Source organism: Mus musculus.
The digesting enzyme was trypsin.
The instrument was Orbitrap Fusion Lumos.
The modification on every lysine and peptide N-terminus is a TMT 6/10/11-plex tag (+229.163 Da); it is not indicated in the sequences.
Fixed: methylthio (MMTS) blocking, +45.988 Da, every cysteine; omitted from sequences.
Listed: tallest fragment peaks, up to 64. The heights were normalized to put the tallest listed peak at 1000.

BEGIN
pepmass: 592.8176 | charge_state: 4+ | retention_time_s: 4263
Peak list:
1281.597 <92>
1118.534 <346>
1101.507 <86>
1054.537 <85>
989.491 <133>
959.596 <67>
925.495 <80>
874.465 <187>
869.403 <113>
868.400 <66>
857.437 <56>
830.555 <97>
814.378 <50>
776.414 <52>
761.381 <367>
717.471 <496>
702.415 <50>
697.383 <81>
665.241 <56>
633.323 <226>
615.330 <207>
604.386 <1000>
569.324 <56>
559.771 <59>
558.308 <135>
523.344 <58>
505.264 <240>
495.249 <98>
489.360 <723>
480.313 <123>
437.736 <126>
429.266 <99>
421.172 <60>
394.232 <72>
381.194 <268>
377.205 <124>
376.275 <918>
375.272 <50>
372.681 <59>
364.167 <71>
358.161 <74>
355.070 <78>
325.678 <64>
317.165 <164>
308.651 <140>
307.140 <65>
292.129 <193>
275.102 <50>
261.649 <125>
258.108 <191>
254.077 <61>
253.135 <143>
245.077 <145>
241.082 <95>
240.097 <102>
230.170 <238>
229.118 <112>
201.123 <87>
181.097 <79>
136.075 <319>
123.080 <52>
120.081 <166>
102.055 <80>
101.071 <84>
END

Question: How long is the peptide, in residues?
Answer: It has 15 residues.

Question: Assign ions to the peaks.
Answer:
  101.071 immonium Q
  102.055 immonium E
  136.075 immonium Y
  201.123 int. LD-CO
  229.118 int. LD
  230.170 whole tag
  240.097 int. QE-H2O
  245.077 int. DE
  258.108 int. QE
  292.129 int. YQ
  358.161 int. LDE
  376.275 y1
  377.205 b1
  421.172 int. EYQ
  489.360 y2
  505.264 b2
  569.324 b3-CH4SO
  604.386 y3
  633.323 b3
  697.383 b4-CH4SO
  717.471 y4
  761.381 b4
  830.555 y5
  857.437 b5-NH3
  874.465 b5
  925.495 b6-CH4SO
  959.596 y6
  989.491 b6
  1054.537 b7-CH4SO
  1101.507 b7-NH3
  1118.534 b7
  1281.597 b8

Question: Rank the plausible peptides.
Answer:
  M[+15.9949]QQQLDEYQELLDIK, probability 0.99

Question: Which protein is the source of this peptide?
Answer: Prelamin-A/C (Lmna, P48678), residues 352 to 366.

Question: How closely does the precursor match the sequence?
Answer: The theoretical value, m/z 592.8172, yields a relative error of +0.6 ppm.

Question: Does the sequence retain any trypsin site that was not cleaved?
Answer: No missed cleavages.

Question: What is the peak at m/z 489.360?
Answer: You are looking at y2 at m/z 489.360, which corresponds to the last 2 residues (IK), charge 1+.